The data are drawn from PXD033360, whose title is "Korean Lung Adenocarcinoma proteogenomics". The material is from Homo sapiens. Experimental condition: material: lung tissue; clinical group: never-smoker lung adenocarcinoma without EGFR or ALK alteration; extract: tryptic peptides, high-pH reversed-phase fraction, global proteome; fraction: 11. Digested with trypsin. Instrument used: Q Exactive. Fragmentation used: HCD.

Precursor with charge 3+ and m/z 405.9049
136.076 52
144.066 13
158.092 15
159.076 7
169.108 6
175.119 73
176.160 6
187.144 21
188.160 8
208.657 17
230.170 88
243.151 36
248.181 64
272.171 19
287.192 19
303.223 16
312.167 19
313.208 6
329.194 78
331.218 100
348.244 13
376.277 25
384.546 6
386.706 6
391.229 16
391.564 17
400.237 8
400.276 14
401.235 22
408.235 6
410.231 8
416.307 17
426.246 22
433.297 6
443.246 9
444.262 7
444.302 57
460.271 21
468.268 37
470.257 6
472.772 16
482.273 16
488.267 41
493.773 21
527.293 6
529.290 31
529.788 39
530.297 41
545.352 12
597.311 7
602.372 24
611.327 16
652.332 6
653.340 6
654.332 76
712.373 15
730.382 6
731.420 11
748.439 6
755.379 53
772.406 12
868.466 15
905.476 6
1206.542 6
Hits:
* [+229.1629]-TITGERGPR - secure
Mods: a TMT 6/10/11-plex tag on the N-terminus; Elemental formula: C48[13C]4H91N16[15N]O16; Theoretical neutral mass: 1214.6934 Da; Precursor error: -0.5 ppm; Backbone bonds with an ion: 8 of 8; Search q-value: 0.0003; Protein match: Zinc finger protein with KRAB and SCAN domains 1 (ZKSCAN1, P17029); Location: 340-348; Species: Homo sapiens; Measured neutral mass: 1214.693 Da; Order not shown by the fragments: none
Identified fragments: 175.119 (y1) | 272.171 (y2) | 329.194 (y3) | 243.151 (y4^2) | 772.406 (y7) | 386.706 (y7^2) | 443.246 (y8^2) | 331.218 (b1) | 444.302 (b2) | 545.352 (b3) | 602.372 (b4) | 731.420 (b5) | 444.262 (b6^2) | 472.772 (b7^2) | 158.092 (y1-NH3) | 312.167 (y3-NH3) | 468.268 (y4-NH3) | 597.311 (y5-NH3) | 654.332 (y6-NH3) | 755.379 (y7-NH3) | 868.466 (y8-NH3) | 303.223 (a1) | 416.307 (a2) | 159.076 (internal-TG) | 230.170 (tag ion)